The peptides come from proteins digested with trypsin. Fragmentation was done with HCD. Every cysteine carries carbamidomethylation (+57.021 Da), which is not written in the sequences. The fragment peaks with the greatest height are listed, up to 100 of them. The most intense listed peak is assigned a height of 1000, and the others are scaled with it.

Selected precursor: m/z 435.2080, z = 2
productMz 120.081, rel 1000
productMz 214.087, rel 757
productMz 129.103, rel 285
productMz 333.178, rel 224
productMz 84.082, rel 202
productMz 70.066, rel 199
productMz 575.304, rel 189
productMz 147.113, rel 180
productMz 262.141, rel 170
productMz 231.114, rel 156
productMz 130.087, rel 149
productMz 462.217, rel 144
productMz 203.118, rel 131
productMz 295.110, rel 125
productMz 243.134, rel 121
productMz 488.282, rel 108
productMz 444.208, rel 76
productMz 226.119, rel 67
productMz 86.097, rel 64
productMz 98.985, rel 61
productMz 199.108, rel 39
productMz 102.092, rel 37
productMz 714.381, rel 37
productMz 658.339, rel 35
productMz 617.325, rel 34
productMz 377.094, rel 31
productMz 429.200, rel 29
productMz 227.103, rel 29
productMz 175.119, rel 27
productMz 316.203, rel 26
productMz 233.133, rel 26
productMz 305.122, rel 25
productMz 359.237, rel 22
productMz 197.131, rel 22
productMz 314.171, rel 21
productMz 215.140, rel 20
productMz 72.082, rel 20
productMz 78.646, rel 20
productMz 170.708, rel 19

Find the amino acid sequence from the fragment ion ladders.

The precursor ion (m/z 435.2080, charge 2+) has a neutral mass of 868.401 Da.

Starting from water plus a proton (19.018), the y series reads from the C-terminus:
y1 147.113: +128.095 = K
y2 262.141: +115.028 = D
y3 333.178: +71.037 = A
y4 462.217: +129.039 = E
y5 575.304: +113.087 = L/I
Step from the last y ion to MH+: 294.10 = a mass that would fit F + M(+15.99), or M + Y

That gives {294.10}LEADK; these steps do not settle the rest. Read L as L or I.

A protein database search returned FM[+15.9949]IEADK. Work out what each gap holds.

FM[+15.9949] accounts for the 294.10 gap (calc. 294.104).
The peptide's calculated mass is 868.400 Da.

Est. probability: 99%
Peak labels: {"immonium K-NH3": 84.08, "immonium L/I": 86.10, "immonium F": 120.08, "y1-H2O+": 129.10, "y1-NH3+": 130.09, "y1+": 147.11, "internal IE-CO": 215.14, "b2-CH4SO+": 231.11, "internal IE": 243.13, "y2+": 262.14, "b2+": 295.11, "internal IEA": 314.17, "y3+": 333.18, "internal IEAD": 429.20, "y4-H2O+": 444.21, "y4+": 462.22, "y5+": 575.30, "y6-CH4SO+": 658.34}